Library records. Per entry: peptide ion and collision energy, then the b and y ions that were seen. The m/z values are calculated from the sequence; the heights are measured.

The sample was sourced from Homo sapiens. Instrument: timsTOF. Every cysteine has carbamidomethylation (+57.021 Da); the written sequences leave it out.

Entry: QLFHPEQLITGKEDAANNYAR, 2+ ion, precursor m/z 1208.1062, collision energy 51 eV
389.218  51 b3; 526.277  65 b4; 779.379  100 y7
880.431  24 b7; 894.406  47 y8; 993.515  54 b8
1023.449  41 y9; 1207.647  64 b10; 1208.565  9 y11
1392.763  17 b12; 1422.697  45 y13

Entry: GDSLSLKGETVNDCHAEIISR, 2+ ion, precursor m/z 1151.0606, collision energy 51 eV
375.235  55 y3; 488.319  72 y4; 573.288  19 b6
617.362  14 y5; 701.383  42 b7; 758.404  100 b8
985.488  39 y8; 1313.627  18 y11

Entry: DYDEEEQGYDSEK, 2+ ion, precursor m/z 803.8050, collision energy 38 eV
279.098  53 b2; 394.124  100 b3; 478.214  24 y4
523.167  32 b4; 641.278  67 y5; 652.210  66 b5
698.299  63 y6; 781.252  31 b6; 826.358  96 y7
909.311  60 b7; 955.400  58 y8; 1084.443  52 y9
1213.485  49 y10; 1328.512  61 y11

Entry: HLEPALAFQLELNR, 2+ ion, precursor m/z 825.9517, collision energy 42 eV
251.150  66 b2; 289.162  33 y2; 380.193  80 b3
402.246  75 y3; 531.289  100 y4; 644.373  55 y5
661.367  73 b6; 732.404  22 b7; 772.431  47 y6
879.472  79 b8; 919.500  73 y7; 990.537  67 y8
1103.621  96 y9; 1271.711  12 y11; 1513.837  42 y13

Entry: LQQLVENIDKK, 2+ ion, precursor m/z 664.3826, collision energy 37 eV
275.208  9 y2; 370.208  43 b3; 503.319  65 y4
582.361  56 b5; 617.362  100 y5; 746.404  20 y6
845.473  16 y7; 938.531  25 b8; 958.557  41 y8
1053.557  30 b9; 1086.615  65 y9

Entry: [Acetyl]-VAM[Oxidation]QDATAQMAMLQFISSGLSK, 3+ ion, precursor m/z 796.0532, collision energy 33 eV
346.203  67 y7++; 347.229  81 y3; 404.250  65 y4
491.282  49 y5; 540.308  56 y10++; 578.314  69 y6
641.347  81 y12++; 691.398  64 y7; 706.867  92 y13++
806.415  24 y15++; 838.467  100 y8; 966.525  45 y9
1079.609  41 y10

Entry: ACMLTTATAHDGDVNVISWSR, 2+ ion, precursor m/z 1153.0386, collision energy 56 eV
363.116  100 b3; 448.230  89 y3; 535.262  77 y4
577.247  18 b5; 648.346  25 y5; 678.295  21 b6
749.332  55 b7; 850.380  69 b8; 861.458  15 y7
960.526  7 y8; 1058.476  46 b10; 1132.575  21 y10
1173.503  36 b11; 1230.524  7 b12; 1247.601  35 y11
1384.660  43 y12; 1455.698  29 y13; 1556.745  46 y14

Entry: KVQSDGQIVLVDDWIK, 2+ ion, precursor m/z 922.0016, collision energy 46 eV
260.197  52 y2; 356.229  100 b3; 443.261  30 b4
446.276  85 y3; 558.288  93 b5; 561.303  50 y4
615.310  54 b6; 676.330  71 y5; 743.368  83 b7
775.398  81 y6; 856.452  73 b8; 888.483  97 y7
955.521  72 b9; 987.551  39 y8; 1068.605  11 b10
1100.635  14 y9; 1167.673  23 b11; 1228.694  29 y10
1282.700  21 b12; 1285.715  26 y11; 1397.727  27 b13
1400.742  29 y12; 1487.774  12 y13; 1615.833  23 y14

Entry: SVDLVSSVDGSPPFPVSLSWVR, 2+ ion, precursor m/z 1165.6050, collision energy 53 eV
302.135  74 b3; 514.287  51 b5; 846.483  100 y7
902.447  43 b9; 943.536  45 y8; 1284.710  14 y11
1543.790  31 y14

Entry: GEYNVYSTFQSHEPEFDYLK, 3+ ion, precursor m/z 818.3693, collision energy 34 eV
260.197  32 y2; 350.135  48 b3; 423.260  29 y3
456.229  28 y7++; 464.178  23 b4; 538.287  10 y4
563.246  75 b5; 589.280  24 y9++; 632.796  26 y10++
685.356  23 y5; 696.825  46 y11++; 726.309  23 b6
770.359  66 y12++; 813.341  25 b7; 814.398  30 y6
820.883  45 y13++; 864.399  63 y14++; 911.451  42 y7
945.931  100 y15++; 995.465  71 y16++; 1040.494  30 y8
1052.487  60 y17++; 1134.018  35 y18++; 1177.552  4 y9
1189.516  8 b10; 1264.584  18 y10